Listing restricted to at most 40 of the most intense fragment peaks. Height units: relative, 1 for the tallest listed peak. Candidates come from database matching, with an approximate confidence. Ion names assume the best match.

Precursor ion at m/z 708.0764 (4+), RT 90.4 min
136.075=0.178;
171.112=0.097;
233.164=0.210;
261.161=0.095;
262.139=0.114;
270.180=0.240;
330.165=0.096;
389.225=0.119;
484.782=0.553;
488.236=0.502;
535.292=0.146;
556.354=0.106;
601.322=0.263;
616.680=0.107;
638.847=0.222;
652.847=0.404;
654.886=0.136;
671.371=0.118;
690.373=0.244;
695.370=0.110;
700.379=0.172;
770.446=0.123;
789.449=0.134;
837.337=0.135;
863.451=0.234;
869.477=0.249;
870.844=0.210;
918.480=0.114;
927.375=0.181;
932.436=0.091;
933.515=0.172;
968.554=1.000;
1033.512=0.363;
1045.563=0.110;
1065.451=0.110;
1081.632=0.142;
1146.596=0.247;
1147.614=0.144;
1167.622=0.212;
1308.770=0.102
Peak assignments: 262.139 (y2 +DK), 488.236 (y4 +PE), 601.322 (y5 +L), 700.379 (y6 +V), 863.451 (y7 +Y), 837.337 (b7), 1065.451 (b9 +LD), 870.844 (b15 2+), 927.375 (b16 2+ +I), 136.075 (imm(Y))
Top candidate: DKEFSDDLDDDDSKDIIYVLPEDK
Match confidence: 90%
Formula: C122H185N27O50 | Calculated mass: 2828.2764 Da | Bond coverage: 9 of 23
Probably mixed in: GIVLDEVTEVSVR (2+), giving 171.112 (b2), 270.180 (b3), 789.449 (y7), 1033.512 (y9), 1146.596 (y10)

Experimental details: Proteins were subjected to digestion with trypsin. Frag. method: HCD.